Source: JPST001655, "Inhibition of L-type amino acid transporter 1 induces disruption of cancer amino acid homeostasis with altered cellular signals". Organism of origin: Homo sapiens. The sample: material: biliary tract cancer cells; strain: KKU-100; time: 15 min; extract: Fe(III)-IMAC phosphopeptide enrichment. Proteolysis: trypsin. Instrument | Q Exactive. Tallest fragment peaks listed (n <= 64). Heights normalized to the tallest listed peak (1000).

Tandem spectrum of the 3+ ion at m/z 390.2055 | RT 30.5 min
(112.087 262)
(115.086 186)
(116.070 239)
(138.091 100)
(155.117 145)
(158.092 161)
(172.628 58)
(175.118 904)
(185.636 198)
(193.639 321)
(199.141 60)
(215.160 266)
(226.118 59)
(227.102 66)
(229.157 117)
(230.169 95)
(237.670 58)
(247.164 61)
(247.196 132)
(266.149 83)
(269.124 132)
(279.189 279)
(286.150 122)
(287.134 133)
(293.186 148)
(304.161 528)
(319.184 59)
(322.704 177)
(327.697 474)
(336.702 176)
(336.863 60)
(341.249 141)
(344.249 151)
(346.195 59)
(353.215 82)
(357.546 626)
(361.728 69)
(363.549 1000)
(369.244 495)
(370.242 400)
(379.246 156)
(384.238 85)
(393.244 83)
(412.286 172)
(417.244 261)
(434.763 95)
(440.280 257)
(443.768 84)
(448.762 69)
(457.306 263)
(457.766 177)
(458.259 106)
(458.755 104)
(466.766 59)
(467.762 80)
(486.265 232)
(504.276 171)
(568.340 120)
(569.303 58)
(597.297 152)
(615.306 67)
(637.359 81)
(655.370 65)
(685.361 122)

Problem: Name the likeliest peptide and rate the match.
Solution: (tmt)-RAQS(ph)IER
Assignment confidence: high
Runners-up: none close

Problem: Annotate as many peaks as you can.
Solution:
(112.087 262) immonium R-NH3
(115.086 186) ?
(116.070 239) ?
(138.091 100) ?
(155.117 145) ?
(158.092 161) y1-NH3
(172.628 58) ?
(175.118 904) y1
(185.636 198) ?
(193.639 321) b1 2+
(199.141 60) ?
(215.160 266) ?
(226.118 59) ?
(227.102 66) ?
(229.157 117) b2 2+
(230.169 95) tag ion
(237.670 58) ?
(247.164 61) ?
(247.196 132) ?
(266.149 83) ?
(269.124 132) ?
(279.189 279) ?
(286.150 122) y2-H2O
(287.134 133) y2-NH3
(293.186 148) b3 2+
(304.161 528) y2
(319.184 59) ?
(322.704 177) ?
(327.697 474) b4-H3PO4 2+
(336.702 176) ?
(336.863 60) ?
(341.249 141) ?
(344.249 151) ?
(346.195 59) ?
(353.215 82) ?
(357.546 626) precursor-H3PO4 3+
(361.728 69) ?
(363.549 1000) ?
(369.244 495) ?
(370.242 400) ?
(379.246 156) ?
(384.238 85) b5-H3PO4 2+
(393.244 83) ?
(412.286 172) ?
(417.244 261) y3
(434.763 95) ?
(440.280 257) b2-NH3
(443.768 84) ?
(448.762 69) b6-H3PO4 2+
(457.306 263) b2
(457.766 177) ?
(458.259 106) ?
(458.755 104) ?
(466.766 59) ?
(467.762 80) ?
(486.265 232) y4-H3PO4
(504.276 171) ?
(568.340 120) b3-NH3
(569.303 58) ?
(597.297 152) ?
(615.306 67) ?
(637.359 81) ?
(655.370 65) ?
(685.361 122) y6-H3PO4

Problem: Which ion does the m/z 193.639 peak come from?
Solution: You are looking at b1 2+ at m/z 193.639, which corresponds to the first residue (R), charge 2+.

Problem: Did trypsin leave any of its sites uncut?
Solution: 1; cleavage was missed after R1.